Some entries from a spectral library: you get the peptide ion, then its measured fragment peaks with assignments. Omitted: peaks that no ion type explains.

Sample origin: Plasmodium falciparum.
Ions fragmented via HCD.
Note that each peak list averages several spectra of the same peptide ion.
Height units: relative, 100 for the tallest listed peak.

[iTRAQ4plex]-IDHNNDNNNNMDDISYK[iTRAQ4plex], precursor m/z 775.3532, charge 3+
104.053   12 [immonium M]
110.072   20 [immonium H]
136.076   28 [immonium Y]
145.109   23 [intact tag]
201.124   7 [int IS]
202.083   6 [int ND-CO]
229.094   19 [int NN]
230.078   11 [int ND]
291.216   100 [y1]
312.666   13 [b4++]
344.122   6 [int NND]
369.688   11 [b5++]
373.222   20 [b2]
418.689   8 [b6-NH3++]
427.201   22 [b6++]
454.280   44 [y2]
475.711   9 [b7-NH3++]
482.287   9 [a3]
484.224   13 [b7++]
510.281   16 [b3]
532.240   5 [b8-H2O++]
532.732   11 [b8-NH3++]
541.246   11 [b8++]
541.313   79 [y3]
589.754   14 [b9-NH3++]
598.268   10 [b9++]
624.326   14 [b4]
646.776   15 [b10-NH3++]
654.398   28 [y4]
738.368   9 [b5]
769.425   19 [y5]
853.396   13 [b6]
884.453   25 [y6]
967.441   6 [b7]
1015.495   11 [y7]
Probability correct: 0.99

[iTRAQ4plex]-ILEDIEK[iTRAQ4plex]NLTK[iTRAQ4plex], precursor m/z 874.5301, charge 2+
145.109   87 [intact tag]
215.139   13 [int LT]
230.198   32 [a1]
258.194   57 [b1]
291.215   72 [y1]
371.279   23 [b2]
392.263   40 [y2]
500.321   34 [b3]
505.346   20 [y3]
567.361   32 [y7++]
615.348   100 [b4]
619.391   35 [y4]
622.360   15 [b8++]
624.873   14 [y8++]
625.380   18 [y8++ M+1]
728.431   21 [b5]
745.941   19 [y10++]
857.470   27 [b6]
865.526   33 [p-H2O++]
891.589   44 [y5]
1020.630   32 [y6]
1129.673   12 [b7]
1133.717   39 [y7]
1243.720   23 [b8]
1248.744   33 [y8]
1356.794   14 [b9]
1377.787   29 [y9]
1490.866   36 [y10]
Probability correct: 0.99

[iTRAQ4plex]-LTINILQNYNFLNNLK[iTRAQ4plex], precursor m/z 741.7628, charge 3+
136.073   32 [immonium Y]
145.105   15 [intact tag]
200.135   5 [int IN-CO]
228.129   8 [int IN]
229.088   5 [int NN]
230.193   4 [a1]
234.118   5 [int NF-CO]
242.145   6 [int LQ]
243.103   6 [int QN]
250.113   6 [int NY-CO]
258.188   8 [b1]
262.112   5 [int NF]
278.108   9 [int NY]
291.209   60 [y1]
342.170   4 [int LNN]
359.234   15 [b2]
375.195   3 [int NFL]
404.291   22 [y2]
444.322   5 [a3]
454.306   5 [b3-H2O]
472.317   21 [b3]
501.309   4 [y3-NH3]
518.333   14 [y3]
558.364   8 [a4]
586.359   100 [b4]
615.349   9 [y4-NH3]
632.375   23 [y4]
671.447   7 [a5]
699.442   59 [b5]
728.433   3 [y5-NH3]
745.458   13 [y5]
812.526   14 [b6]
892.526   6 [y6]
940.583   3 [b7]
989.541   4 [y7-NH3]
1006.568   5 [y7]
Probability correct: 0.99

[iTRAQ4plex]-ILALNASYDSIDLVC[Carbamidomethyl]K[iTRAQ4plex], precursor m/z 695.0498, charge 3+
133.044   5 [immonium C(cam)]
136.076   100 [immonium Y]
145.108   22 [intact tag]
173.129   14 [int SI-CO]
201.124   17 [int SI]
203.067   8 [int DS]
223.109   10 [int SY-CO]
228.135   5 [int LN]
229.120   11 [int ID]
230.199   5 [a1]
251.104   10 [int SY]
258.194   10 [b1]
279.099   10 [int YD]
291.216   85 [y1]
298.141   6 [int DSI-H2O]
316.152   10 [int DSI]
348.121   9 [int SYD-H2O]
366.131   10 [int SYD]
371.280   14 [b2]
431.180   4 [int DSID]
434.221   5 [y2-NH3]
442.317   60 [b3]
451.248   99 [y2]
527.407   5 [a4]
550.317   44 [y3]
555.402   34 [b4]
663.403   24 [y4]
669.446   45 [b5]
740.483   33 [b6]
778.430   46 [y5]
809.505   23 [b7-H2O]
827.516   17 [b7]
891.517   5 [y6]
978.548   7 [y7]
1093.574   6 [y8]
1105.610   4 [b9]
1174.629   6 [b10-H2O]
Probability correct: 0.99